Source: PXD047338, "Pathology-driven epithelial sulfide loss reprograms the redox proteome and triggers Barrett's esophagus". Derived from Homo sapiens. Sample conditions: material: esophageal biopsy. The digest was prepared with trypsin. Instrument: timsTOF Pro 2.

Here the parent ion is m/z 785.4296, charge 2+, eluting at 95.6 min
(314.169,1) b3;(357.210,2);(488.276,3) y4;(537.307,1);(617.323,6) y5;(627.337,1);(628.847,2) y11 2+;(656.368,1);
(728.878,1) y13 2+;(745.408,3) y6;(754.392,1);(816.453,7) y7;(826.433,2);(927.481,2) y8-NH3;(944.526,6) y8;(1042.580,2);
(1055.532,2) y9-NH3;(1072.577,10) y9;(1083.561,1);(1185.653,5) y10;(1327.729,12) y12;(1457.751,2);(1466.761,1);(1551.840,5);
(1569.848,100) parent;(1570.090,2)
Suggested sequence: LEAALQQAKEELAR
Confidence: 99%
Other possibilities: none found
Monoisotopic mass: 1568.8522 Da | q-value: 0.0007 | Measured neutral mass: 1568.845 Da | Termini: one end was not made by the enzyme